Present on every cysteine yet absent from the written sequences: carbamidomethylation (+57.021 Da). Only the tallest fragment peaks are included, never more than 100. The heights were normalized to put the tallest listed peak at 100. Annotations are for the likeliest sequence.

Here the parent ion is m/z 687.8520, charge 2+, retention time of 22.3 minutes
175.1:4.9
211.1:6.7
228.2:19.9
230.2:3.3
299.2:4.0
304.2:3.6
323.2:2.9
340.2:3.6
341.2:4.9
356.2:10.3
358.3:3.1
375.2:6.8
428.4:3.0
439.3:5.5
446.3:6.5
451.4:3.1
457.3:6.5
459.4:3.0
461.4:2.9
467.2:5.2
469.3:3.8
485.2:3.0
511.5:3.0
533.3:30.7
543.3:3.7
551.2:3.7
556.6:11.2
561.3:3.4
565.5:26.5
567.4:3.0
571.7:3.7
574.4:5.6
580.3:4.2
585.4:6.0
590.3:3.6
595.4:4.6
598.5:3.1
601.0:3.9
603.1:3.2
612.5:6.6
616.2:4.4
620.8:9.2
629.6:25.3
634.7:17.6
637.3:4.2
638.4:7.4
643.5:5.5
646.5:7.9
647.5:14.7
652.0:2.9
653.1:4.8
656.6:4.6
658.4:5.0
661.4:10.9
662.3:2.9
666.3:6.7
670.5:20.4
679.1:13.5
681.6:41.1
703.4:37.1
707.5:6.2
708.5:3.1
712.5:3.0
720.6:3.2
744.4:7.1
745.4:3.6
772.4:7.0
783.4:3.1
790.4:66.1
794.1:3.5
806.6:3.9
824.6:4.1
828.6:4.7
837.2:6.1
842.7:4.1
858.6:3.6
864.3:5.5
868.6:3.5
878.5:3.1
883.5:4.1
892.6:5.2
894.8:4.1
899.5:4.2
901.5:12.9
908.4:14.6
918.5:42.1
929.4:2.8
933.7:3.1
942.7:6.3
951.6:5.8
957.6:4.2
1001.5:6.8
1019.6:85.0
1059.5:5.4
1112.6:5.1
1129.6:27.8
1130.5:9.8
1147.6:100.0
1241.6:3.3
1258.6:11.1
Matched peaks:
  175.1 y1
  211.1 b2-NH3
  228.2 b2
  304.2 y2
  356.2 b3
  375.2 y3
  439.3 b4-H2O
  446.3 y4
  457.3 b4
  533.3 y5
  565.5 y11-H2O^2
  567.4 b5-H2O
  585.4 b5
  646.5 y6
  679.1 precursor-H2O^2
  703.4 y7
  772.4 y8-H2O
  790.4 y8
  901.5 a9 or y9-NH3
  918.5 y9
  929.4 b9
  1001.5 y10-H2O
  1019.6 y10
  1129.6 y11-H2O
  1147.6 y11
  1258.6 y12-NH3
ID: VQQTQSGISAAER [secure, 99%]
Calculated monoisotopic mass: 1373.6899 Da | Intensity explained: 56% | Bonds covered: 11 of 12 | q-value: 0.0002 | Measured neutral mass: 1373.689 Da

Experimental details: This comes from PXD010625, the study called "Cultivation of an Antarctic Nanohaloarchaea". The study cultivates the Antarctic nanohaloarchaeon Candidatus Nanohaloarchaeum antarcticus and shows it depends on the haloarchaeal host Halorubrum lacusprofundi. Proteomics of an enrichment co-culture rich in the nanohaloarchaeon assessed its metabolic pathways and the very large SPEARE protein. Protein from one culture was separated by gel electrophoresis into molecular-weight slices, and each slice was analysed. Experimental condition: run type: fraction series; organism: Candidatus Nanohaloarchaeum antarcticus with Halorubrum lacusprofundi (enrichment co-culture); material: cells (whole cell protein extract); extract: SDS-PAGE gel slice, in-gel trypsin digest; fraction: gel slice below 52 kDa. Proteins were proteolysed with trypsin. Run on Orbitrap Fusion Lumos. MS2 resolution: low (0.5 m/z tolerance).